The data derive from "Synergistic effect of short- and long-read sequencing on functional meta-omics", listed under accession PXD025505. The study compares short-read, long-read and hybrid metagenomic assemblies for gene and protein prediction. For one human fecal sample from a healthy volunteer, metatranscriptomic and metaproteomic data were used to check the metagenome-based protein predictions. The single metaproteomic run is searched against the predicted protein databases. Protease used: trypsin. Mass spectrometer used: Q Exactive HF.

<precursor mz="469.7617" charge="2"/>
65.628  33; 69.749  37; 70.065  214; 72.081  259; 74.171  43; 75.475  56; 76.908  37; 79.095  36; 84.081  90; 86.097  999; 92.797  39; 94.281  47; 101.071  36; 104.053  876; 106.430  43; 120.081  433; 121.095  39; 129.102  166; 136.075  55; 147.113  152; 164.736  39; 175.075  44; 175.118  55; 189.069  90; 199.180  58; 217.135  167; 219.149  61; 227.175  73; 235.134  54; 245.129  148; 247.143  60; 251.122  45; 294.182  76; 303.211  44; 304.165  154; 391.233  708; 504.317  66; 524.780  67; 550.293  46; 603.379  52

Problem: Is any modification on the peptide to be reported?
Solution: No.

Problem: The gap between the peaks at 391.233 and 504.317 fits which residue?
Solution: The interval measures 113.084 and matches leucine or isoleucine (L/I), residue mass 113.084.

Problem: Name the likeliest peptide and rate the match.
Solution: MGFVIPFK, probability 0.99

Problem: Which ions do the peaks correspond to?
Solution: 70.065 [immonium P] | 72.081 [immonium V] | 84.081 [immonium K-NH3] | 86.097 [immonium L/I] | 104.053 [immonium M] | 120.081 [immonium F] | 129.102 [y1-H2O] | 147.113 [y1] | 189.069 [b2] | 217.135 [internal PF-CO] | 219.149 [internal FV-CO] | 245.129 [internal PF] | 247.143 [internal FV] | 294.182 [y2] | 304.165 [internal GFV] | 391.233 [y3] | 504.317 [y4] | 603.379 [y5]

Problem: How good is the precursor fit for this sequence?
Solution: Theoretical m/z = 469.7620, thus error = -0.7 ppm.

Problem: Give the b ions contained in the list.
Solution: b2.

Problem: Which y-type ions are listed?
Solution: y1, y2, y3, y4 and y5.